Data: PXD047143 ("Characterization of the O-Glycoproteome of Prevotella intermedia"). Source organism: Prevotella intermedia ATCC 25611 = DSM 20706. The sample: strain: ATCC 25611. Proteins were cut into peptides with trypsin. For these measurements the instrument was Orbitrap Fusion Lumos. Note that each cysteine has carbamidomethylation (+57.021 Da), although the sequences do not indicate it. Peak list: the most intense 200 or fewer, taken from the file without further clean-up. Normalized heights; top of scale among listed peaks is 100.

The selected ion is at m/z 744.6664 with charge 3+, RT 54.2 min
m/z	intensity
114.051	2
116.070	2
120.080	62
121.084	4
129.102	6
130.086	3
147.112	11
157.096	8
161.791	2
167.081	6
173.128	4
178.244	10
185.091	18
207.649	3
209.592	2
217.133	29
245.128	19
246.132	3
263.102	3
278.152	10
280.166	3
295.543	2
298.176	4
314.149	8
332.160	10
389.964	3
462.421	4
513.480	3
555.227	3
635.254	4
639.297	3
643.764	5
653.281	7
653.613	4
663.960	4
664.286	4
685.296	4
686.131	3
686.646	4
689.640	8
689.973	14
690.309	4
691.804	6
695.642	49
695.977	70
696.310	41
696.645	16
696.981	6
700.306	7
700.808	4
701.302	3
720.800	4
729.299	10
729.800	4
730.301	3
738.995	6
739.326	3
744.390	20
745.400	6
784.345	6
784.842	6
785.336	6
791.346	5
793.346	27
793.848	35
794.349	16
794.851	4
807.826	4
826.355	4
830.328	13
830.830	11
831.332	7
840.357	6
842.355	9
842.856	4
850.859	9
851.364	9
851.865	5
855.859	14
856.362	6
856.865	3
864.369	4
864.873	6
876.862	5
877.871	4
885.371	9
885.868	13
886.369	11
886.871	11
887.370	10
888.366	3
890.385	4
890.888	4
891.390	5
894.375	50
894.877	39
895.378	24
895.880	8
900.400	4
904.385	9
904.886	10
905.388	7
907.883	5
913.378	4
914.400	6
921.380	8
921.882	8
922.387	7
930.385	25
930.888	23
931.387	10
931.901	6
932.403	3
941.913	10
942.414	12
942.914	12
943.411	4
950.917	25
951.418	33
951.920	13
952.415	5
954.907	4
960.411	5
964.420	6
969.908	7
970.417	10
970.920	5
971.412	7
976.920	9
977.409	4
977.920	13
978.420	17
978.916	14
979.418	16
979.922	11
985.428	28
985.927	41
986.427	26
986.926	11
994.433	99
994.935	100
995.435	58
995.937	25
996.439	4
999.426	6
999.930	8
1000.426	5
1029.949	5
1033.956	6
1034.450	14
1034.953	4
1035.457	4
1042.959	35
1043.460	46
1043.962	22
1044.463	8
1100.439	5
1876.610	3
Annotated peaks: no assignments
Ranked matches: not identified
Measured neutral mass: 2230.977 Da